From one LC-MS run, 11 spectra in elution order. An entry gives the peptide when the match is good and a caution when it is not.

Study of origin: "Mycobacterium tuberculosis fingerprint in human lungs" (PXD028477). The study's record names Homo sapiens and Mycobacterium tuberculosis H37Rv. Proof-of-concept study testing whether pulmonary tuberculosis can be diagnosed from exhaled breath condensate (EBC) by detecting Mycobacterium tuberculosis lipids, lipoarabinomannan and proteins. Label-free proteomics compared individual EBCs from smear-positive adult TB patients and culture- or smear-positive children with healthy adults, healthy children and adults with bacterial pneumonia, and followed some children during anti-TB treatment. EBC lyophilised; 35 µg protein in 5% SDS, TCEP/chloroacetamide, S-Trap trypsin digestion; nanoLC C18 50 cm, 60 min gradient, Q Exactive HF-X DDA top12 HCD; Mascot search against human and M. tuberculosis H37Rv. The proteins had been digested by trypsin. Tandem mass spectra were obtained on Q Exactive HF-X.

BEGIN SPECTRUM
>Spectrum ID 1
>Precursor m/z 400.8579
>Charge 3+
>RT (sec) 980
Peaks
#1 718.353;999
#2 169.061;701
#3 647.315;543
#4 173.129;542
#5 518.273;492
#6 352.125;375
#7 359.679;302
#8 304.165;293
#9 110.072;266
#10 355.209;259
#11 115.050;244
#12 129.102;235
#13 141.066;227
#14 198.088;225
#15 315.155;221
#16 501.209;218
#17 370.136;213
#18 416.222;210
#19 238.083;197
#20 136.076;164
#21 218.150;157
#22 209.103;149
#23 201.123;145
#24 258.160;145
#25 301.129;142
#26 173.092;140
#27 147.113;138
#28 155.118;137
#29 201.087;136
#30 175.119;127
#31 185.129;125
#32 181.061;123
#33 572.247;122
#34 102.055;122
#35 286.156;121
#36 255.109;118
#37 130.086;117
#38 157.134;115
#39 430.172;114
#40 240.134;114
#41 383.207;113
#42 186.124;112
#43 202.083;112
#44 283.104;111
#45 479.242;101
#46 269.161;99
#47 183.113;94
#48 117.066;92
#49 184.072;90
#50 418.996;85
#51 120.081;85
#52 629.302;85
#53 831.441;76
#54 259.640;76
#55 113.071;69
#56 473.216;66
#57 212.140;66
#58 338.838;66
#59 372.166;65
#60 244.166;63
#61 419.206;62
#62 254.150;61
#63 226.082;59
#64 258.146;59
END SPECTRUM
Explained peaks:
m/z 147.113: y1 +K
m/z 218.150: y2 +A
m/z 355.209: y3 +H
m/z 518.273: y4 +Y
m/z 259.640: y4(2+)
m/z 647.315: y5 +E
m/z 718.353: y6 +A
m/z 359.679: y6(2+)
m/z 831.441: y7 +L
m/z 416.222: y7(2+)
m/z 479.242: y9(2+) +GS[-18.0106]
m/z 338.838: y10(3+) +G
m/z 370.136: b5
m/z 129.102: y1-H2O
m/z 130.086: y1-NH3
m/z 201.123: y2-NH3
m/z 629.302: y5-H2O
m/z 315.155: y5-H2O(2+)
m/z 169.061: b2-H2O
m/z 226.082: b3-H2O
m/z 283.104: b4-H2O
m/z 352.125: b5-H2O
m/z 102.055: a1
m/z 115.050: internal GG
m/z 155.118: internal S[-18.0106]L-CO
m/z 157.134: internal LA-CO
m/z 173.092: internal AE-CO
m/z 183.113: internal S[-18.0106]L
m/z 184.072: internal GGS[-18.0106]
m/z 185.129: internal LA
m/z 201.087: internal AE
m/z 209.103: internal HA
m/z 240.134: internal GS[-18.0106]L
m/z 254.150: internal S[-18.0106]LA
m/z 301.129: internal YH
m/z 372.166: internal YHA
m/z 430.172: internal EYH
m/z 501.209: internal AEYH
m/z 110.072: Imm-H
m/z 136.076: Imm-Y
Putative peptide: EGGGS[-18.0106]LAEYHAK (prob. 85%)

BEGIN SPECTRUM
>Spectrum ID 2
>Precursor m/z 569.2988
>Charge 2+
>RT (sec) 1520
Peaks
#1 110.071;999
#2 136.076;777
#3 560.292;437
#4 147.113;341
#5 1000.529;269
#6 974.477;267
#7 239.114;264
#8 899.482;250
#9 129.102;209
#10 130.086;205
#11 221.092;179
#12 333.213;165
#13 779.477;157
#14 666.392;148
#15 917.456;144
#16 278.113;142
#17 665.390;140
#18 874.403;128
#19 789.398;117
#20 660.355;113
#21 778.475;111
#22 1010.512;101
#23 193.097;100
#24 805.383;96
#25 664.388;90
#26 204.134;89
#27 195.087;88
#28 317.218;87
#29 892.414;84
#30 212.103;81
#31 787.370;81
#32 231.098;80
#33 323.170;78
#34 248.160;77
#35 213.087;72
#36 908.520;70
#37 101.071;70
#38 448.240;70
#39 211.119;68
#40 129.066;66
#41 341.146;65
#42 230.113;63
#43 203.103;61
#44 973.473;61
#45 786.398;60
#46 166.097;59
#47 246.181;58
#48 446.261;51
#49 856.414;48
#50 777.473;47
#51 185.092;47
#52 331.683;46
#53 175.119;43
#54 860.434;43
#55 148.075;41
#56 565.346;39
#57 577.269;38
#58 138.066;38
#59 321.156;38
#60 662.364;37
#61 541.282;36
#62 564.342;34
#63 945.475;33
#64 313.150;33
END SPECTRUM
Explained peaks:
m/z 147.113: y1 +K
m/z 246.181: y2 +V
m/z 333.213: y3 +S
m/z 448.240: y4 +D
m/z 786.398: y7 +N[-17.0265]QI
m/z 899.482: y8 +L
m/z 1000.529: y9 +T
m/z 239.114: b2 +HT
m/z 577.269: b5 +LN[-17.0265]Q
m/z 805.383: b7 +ID
m/z 892.414: b8 +S
m/z 129.102: y1-H2O
m/z 130.086: y1-NH3
m/z 787.370: b7-H2O
m/z 874.403: b8-H2O
m/z 973.473: b9-H2O
m/z 211.119: a2
m/z 560.292: precursor-H2O(2+)
m/z 101.071: Imm-Q
m/z 110.071: Imm-H
Putative peptide: HTLN[-17.0265]QIDSVK (prob. 40%) or HTLNQ[-17.0265]IDSVK (prob. 35%)

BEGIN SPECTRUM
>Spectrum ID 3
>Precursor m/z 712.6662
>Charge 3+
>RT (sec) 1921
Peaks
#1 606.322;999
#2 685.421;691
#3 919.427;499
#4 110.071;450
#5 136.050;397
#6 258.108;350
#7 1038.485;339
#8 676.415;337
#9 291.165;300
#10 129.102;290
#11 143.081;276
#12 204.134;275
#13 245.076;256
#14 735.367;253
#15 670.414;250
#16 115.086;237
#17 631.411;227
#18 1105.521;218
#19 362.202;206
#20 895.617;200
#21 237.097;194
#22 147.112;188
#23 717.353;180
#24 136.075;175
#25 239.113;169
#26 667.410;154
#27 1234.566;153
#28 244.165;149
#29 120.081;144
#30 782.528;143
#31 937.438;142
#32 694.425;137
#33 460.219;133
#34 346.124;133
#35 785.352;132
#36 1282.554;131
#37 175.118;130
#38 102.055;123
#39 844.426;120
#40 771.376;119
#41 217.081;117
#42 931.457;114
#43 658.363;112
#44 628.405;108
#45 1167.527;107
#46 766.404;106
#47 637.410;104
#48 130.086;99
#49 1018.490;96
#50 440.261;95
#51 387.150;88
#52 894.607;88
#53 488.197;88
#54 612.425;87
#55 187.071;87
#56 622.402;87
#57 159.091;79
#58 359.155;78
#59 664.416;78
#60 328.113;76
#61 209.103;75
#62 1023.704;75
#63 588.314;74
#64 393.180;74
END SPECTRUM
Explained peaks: nothing assigned
Putative peptide: no peptide assigned

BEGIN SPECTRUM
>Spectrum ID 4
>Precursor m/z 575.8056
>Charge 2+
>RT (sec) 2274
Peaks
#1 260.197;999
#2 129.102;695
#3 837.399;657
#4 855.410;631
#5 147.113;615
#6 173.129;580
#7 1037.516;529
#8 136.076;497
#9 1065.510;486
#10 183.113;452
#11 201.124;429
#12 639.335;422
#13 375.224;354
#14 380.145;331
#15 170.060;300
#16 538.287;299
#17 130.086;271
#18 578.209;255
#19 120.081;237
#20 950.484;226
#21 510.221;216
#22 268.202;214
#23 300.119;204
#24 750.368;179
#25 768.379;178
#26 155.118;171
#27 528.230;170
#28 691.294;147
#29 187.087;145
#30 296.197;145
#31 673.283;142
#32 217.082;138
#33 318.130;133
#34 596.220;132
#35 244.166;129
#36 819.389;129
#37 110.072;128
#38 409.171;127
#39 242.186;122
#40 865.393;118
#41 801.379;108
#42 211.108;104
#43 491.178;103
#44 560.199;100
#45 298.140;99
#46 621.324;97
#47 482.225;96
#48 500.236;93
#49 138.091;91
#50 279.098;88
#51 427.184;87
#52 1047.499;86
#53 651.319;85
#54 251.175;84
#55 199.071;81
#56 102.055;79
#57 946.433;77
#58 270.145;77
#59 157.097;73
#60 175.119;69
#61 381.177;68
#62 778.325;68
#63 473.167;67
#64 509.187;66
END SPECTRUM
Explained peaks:
m/z 147.113: y1 +K
m/z 260.197: y2 +L
m/z 375.224: y3 +D
m/z 538.287: y4 +Y
m/z 639.335: y5 +T
m/z 768.379: y6 +E
m/z 837.399: y7 +S[-18.0106]
m/z 950.484: y8 +I
m/z 1037.516: y9 +S
m/z 201.124: b2 +LS
m/z 129.102: y1-H2O
m/z 130.086: y1-NH3
m/z 242.186: y2-H2O
m/z 621.324: y5-H2O
m/z 750.368: y6-H2O
m/z 819.389: y7-H2O
m/z 183.113: b2-H2O
m/z 296.197: b3-H2O
m/z 173.129: a2
m/z 199.071: internal S[-18.0106]E
m/z 270.145: internal SIS[-18.0106]
m/z 279.098: internal YD
m/z 300.119: internal S[-18.0106]ET
m/z 380.145: internal TYD
m/z 509.187: internal ETYD
m/z 102.055: Imm-E
m/z 136.076: Imm-Y
Putative peptide: LSIS[-18.0106]ETYDLK (prob. 75%) or LSISE[-18.0106]TYDLK (prob. 15%)

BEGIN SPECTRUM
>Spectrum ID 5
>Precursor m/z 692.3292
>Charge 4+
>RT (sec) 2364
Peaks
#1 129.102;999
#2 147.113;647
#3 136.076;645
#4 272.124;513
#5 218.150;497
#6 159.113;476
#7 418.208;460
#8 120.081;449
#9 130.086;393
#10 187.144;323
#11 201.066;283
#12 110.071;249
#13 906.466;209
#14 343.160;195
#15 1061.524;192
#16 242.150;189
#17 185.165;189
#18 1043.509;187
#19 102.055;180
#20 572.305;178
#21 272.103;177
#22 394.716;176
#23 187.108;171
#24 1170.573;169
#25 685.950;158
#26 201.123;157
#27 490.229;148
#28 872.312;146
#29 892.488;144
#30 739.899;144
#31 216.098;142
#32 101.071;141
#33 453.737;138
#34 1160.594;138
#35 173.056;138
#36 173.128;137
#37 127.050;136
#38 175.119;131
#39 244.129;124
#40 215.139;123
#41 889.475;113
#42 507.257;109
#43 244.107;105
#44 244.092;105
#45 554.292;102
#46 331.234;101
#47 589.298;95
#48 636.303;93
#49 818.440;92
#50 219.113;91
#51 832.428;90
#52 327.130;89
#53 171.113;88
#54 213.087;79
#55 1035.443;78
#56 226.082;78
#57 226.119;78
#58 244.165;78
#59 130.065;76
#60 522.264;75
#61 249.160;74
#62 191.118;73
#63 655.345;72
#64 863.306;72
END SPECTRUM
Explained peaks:
m/z 147.113: y1 +K
m/z 218.150: y2 +A
m/z 507.257: y4 +AW[+31.9898]
m/z 636.303: y5 +E
m/z 1035.443: y9
m/z 173.056: b2 +GD
m/z 272.124: b3 +V
m/z 343.160: b4 +A
m/z 490.229: b5 +F
m/z 589.298: b6 +V
m/z 832.428: b8 +KD
m/z 1061.524: b10 +QT
m/z 1160.594: b11 +V
m/z 129.102: y1-H2O
m/z 130.086: y1-NH3
m/z 201.123: y2-NH3
m/z 418.208: y3-H2O
m/z 1043.509: b10-H2O
m/z 522.264: b10-H2O(2+)
m/z 244.129: a3
m/z 101.071: Imm-Q
m/z 102.055: Imm-E
m/z 120.081: Imm-F
Putative peptide: GDVAFVKDQTVIQNTDGNNNEAW[+31.9898]AK (prob. 85%)

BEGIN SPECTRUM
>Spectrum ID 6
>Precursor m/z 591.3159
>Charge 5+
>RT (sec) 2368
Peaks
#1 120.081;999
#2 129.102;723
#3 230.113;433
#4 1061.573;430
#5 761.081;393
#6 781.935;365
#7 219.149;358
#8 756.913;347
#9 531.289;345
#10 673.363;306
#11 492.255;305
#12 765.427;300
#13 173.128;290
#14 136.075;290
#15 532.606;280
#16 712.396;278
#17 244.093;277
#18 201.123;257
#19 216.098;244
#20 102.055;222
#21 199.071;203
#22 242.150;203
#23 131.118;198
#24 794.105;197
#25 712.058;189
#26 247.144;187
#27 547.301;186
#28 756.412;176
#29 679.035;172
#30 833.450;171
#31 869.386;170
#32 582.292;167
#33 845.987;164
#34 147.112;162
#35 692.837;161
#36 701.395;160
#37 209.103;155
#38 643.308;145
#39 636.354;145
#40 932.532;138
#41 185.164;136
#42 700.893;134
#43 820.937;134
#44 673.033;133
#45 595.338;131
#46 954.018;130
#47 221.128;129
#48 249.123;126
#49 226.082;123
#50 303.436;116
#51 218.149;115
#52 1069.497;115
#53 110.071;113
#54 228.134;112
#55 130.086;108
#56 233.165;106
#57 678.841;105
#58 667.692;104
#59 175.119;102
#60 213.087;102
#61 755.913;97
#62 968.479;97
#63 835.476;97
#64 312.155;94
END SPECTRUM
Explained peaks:
m/z 175.119: y1 +R
m/z 835.476: y6
m/z 1061.573: y8 +PE
m/z 531.289: y8(2+)
m/z 595.338: y9(2+) +K
m/z 781.935: y12(2+) +PIY
m/z 845.987: y13(2+) +K
m/z 954.018: y15(2+) +TD
m/z 636.354: y15(3+)
m/z 679.035: y16(3+) +Q
m/z 712.058: y17(3+) +V
m/z 761.081: y18(3+) +F
m/z 794.105: y19(3+) +V
m/z 244.093: b2 +NE
m/z 226.082: b2-H2O
m/z 216.098: a2
m/z 102.055: Imm-E
m/z 120.081: Imm-F
m/z 136.075: Imm-Y
m/z 712.396: y17(3+) M+1
Putative peptide: NEESLVFVQTDKPIYKPEQTVK[+57.0215]FR (prob. 70%)

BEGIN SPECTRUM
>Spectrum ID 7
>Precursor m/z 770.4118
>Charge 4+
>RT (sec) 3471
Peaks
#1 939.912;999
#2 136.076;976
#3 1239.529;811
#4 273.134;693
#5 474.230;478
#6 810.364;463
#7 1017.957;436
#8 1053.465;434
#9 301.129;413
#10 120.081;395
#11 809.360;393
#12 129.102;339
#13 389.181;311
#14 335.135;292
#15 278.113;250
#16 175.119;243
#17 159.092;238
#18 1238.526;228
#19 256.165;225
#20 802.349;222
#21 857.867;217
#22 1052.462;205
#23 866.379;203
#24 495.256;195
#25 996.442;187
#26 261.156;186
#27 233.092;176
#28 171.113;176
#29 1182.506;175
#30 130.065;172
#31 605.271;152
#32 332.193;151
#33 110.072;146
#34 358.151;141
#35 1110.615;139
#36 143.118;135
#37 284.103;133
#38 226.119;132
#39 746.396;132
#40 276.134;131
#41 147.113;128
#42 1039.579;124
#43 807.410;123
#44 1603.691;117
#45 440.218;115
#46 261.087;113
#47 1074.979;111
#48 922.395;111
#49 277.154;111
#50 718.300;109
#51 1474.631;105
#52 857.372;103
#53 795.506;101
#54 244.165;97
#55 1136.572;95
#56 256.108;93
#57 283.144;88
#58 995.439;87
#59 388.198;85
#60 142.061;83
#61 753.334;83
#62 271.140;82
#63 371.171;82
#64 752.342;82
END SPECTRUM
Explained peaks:
m/z 147.113: y1 +K
m/z 807.410: y7
m/z 1136.572: y10 +SEL
m/z 171.113: b2 +VA
m/z 746.396: b14(2+)
m/z 129.102: y1-H2O
m/z 143.118: a2
m/z 110.072: Imm-H
Putative peptide: VAAALTK[+57.0215]AVEHLDDLPGALSELSDLHAHK (prob. 15%) or VAAALTKAVEH[+57.0215]LDDLPGALSELSDLHAHK (prob. 15%)

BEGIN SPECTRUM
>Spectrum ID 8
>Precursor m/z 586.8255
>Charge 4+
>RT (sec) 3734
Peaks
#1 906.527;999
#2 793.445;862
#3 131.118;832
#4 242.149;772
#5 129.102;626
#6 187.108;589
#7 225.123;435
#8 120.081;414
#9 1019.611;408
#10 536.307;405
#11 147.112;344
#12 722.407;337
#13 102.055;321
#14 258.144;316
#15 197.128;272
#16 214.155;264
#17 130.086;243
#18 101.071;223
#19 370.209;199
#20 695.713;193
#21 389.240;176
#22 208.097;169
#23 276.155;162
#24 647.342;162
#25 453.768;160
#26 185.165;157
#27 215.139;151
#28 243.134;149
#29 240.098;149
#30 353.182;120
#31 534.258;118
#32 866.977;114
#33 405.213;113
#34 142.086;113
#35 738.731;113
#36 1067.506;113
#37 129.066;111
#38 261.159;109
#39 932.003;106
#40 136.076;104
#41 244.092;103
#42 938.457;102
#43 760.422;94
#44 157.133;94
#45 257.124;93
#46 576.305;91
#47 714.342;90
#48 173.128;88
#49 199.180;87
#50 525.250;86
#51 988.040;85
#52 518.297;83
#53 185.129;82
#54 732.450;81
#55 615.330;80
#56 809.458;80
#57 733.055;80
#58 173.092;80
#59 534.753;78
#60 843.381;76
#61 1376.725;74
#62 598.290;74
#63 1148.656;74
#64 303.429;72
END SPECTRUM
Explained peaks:
m/z 147.112: y1 +K
m/z 276.155: y2 +E
m/z 389.240: y3 +L
m/z 536.307: y4 +F
m/z 722.407: y5 +K[+58.0055]
m/z 793.445: y6 +A
m/z 906.527: y7 +L
m/z 453.768: y7(2+)
m/z 1019.611: y8 +L
m/z 1148.656: y9 +E
m/z 809.458: y13(2+)
m/z 866.977: y14(2+) +D
m/z 988.040: y16(2+) +LE
m/z 242.149: b2 +LQ
m/z 370.209: b3 +Q
m/z 129.102: y1-H2O
m/z 130.086: y1-NH3
m/z 258.144: y2-H2O
m/z 518.297: y4-H2O
m/z 225.123: b2-NH3
m/z 353.182: b3-NH3
m/z 214.155: a2
m/z 157.133: internal LA-CO
m/z 185.129: internal LA
m/z 215.139: internal LE-CO
m/z 243.134: internal LE
m/z 244.092: internal NE
m/z 257.124: internal QQ
m/z 261.159: internal FL
m/z 405.213: internal AK[+58.0055]F
m/z 576.305: internal K[+58.0055]FLE
m/z 101.071: Imm-Q
m/z 102.055: Imm-E
m/z 120.081: Imm-F
Putative peptide: LQQLEDKLNNELLAK[+58.0055]FLEK (prob. 75%)

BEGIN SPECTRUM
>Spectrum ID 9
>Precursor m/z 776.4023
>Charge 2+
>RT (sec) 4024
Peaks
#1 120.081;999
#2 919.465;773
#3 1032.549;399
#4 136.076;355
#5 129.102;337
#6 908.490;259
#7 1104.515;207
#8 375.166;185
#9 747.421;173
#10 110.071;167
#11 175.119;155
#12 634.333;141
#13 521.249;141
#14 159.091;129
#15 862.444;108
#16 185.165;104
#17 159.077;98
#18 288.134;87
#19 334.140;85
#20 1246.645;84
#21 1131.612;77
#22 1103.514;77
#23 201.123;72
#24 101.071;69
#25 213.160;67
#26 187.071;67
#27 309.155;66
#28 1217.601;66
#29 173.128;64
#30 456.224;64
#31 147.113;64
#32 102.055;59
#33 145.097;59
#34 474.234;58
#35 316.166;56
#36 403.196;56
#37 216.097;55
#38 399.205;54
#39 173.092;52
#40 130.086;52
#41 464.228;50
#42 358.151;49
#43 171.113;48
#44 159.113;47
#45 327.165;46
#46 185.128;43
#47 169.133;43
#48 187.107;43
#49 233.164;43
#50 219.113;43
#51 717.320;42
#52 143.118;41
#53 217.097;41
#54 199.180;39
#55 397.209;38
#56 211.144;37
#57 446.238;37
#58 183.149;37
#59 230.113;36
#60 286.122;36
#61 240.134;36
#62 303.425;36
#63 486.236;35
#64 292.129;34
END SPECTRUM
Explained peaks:
m/z 175.119: y1 +R
m/z 464.228: y4 +SAM
m/z 521.249: y5 +G
m/z 634.333: y6 +L
m/z 747.421: y7 +I
m/z 862.444: y8 +D
m/z 919.465: y9 +G
m/z 1032.549: y10 +L
m/z 1131.612: y11 +V
m/z 159.077: b2 +AS
m/z 288.134: b3-H2O
m/z 143.118: internal LG-CO
m/z 171.113: internal LG
m/z 185.165: internal VL-CO
m/z 213.160: internal VL
m/z 216.097: internal GSA
m/z 120.081: Imm-F
Putative peptide: ASFS[+27.9949]VLGDILGSAMR (prob. 65%)

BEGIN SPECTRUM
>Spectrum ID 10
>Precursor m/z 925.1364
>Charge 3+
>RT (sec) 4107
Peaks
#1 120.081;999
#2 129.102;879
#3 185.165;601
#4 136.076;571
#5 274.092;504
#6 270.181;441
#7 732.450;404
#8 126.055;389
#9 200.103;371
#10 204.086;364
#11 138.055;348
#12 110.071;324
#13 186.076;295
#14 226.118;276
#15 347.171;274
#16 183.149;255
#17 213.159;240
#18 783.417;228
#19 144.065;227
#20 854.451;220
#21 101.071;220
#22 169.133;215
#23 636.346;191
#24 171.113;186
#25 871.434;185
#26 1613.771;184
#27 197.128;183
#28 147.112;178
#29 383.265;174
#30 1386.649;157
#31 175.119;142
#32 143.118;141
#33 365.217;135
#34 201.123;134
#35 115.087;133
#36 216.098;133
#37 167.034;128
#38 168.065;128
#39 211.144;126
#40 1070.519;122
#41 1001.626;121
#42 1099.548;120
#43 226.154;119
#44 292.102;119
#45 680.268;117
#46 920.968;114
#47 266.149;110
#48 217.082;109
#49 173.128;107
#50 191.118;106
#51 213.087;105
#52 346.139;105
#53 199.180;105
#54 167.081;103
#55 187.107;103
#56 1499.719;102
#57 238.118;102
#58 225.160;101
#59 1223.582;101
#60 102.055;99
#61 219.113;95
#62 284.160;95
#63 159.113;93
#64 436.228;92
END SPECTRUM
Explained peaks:
m/z 175.119: y1 +R
m/z 436.228: y3 +NF
m/z 636.346: y5 +SI
m/z 783.417: y6 +F
m/z 854.451: y7 +A
m/z 1070.519: y9 +SE
m/z 1223.582: y10 +H[+15.9949]
m/z 1386.649: y11 +Y
m/z 1499.719: y12 +L
m/z 1613.771: y13 +N
m/z 871.434: y14(2+) +K
m/z 920.968: y15(2+) +V
m/z 1099.548: y18(2+) +LED
m/z 213.159: b2 +LV
m/z 185.165: a2
m/z 102.055: Imm-E
m/z 110.071: Imm-H
m/z 120.081: Imm-F
m/z 136.076: Imm-Y
Putative peptide: LVDTFLEDVKNLYH[+15.9949]SEAFSINFR (prob. 75%)

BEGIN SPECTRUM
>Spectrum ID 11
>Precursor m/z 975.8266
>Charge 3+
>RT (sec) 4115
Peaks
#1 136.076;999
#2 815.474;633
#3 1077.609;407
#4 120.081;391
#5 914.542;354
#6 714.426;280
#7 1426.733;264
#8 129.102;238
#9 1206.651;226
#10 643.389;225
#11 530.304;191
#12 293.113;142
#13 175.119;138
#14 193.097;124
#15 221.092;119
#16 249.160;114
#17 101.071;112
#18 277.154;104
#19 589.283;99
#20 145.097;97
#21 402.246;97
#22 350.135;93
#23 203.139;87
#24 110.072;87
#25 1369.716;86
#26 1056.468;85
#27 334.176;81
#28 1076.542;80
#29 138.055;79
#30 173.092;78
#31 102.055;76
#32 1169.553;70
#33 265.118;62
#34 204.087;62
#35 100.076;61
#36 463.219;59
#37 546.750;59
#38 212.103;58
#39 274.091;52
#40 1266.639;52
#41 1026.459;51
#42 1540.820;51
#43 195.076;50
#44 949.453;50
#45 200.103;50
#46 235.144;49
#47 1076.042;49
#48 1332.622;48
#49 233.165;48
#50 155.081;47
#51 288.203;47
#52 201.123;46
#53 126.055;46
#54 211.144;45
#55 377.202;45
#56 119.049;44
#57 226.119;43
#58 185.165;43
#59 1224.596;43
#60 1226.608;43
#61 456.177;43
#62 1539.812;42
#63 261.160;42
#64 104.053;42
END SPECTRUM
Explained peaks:
m/z 175.119: y1 +R
m/z 288.203: y2 +L
m/z 402.246: y3 +N
m/z 530.304: y4 +Q
m/z 643.389: y5 +L
m/z 714.426: y6 +A
m/z 815.474: y7 +T
m/z 914.542: y8 +V
m/z 1077.609: y9 +Y
m/z 1206.651: y10 +E
m/z 1369.716: y11 +Y
m/z 1426.733: y12 +G
m/z 1539.812: y13 +L
m/z 211.144: b2 +IP
m/z 546.750: b8-H2O(2+)
m/z 145.097: internal TA-CO
m/z 155.081: internal TA-H2O
m/z 173.092: internal TA
m/z 193.097: internal GY-CO
m/z 201.123: internal VT
m/z 221.092: internal GY
m/z 249.160: internal LY-CO
m/z 265.118: internal YE-CO
m/z 277.154: internal LY
m/z 293.113: internal YE
m/z 334.176: internal YLG
m/z 350.135: internal GYE
m/z 456.177: internal YEY
m/z 463.219: internal LGYE
m/z 101.071: Imm-Q
m/z 102.055: Imm-E
m/z 104.053: Imm-M
m/z 120.081: Imm-F
m/z 136.076: Imm-Y
m/z 1540.820: y13 M+1
Putative peptide: IPSK[+162.0528]MDFELYLGYEYVTALQNLR (prob. 90%)